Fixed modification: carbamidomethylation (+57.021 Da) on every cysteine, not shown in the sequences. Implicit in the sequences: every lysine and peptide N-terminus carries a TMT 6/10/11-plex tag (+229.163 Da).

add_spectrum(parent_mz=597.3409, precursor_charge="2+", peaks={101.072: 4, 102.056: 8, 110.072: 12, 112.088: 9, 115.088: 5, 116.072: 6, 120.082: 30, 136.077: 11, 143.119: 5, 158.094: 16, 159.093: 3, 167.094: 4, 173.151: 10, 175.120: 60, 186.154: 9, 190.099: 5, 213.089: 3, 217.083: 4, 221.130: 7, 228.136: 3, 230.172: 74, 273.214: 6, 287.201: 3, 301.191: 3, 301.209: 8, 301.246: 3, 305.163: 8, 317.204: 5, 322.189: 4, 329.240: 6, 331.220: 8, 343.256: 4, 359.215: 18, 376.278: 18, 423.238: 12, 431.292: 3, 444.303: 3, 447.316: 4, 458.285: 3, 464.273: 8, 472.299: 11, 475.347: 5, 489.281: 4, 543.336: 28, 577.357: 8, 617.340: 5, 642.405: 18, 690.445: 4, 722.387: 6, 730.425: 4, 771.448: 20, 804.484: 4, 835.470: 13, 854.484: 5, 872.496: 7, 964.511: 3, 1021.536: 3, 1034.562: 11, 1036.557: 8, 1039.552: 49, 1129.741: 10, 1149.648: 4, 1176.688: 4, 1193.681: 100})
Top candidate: ELAVETFR
Assignment confidence: very high
Error: +1.5 ppm | Backbone bonds with an ion: 7 of 7 | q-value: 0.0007 | Protein match: Pyrroline-5-carboxylate reductase (proC, Q0K740) | Protein positions: 207-214 | Observed mass: 1192.667 Da
Annotated peaks:
102.056	E immonium
112.088	R-17 immonium
120.082	F immonium
158.094	y1-17
175.120	y1
230.172	intact tag
305.163	y2-17
322.189	y2
331.220	a1
359.215	b1
423.238	y3
444.303	a2
472.299	b2
543.336	b3
642.405	b4
722.387	y6
771.448	b5
835.470	y7
854.484	b6-18
872.496	b6
1193.681	parent

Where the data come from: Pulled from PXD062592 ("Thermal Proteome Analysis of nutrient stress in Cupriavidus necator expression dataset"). Taxon: Cupriavidus necator H16. Sample conditions: strain: H16; material: cells. The protease here was trypsin. The data come from Q Exactive. Where isotope peaks gave a fragment's charge, it was converted to its singly charged m/z.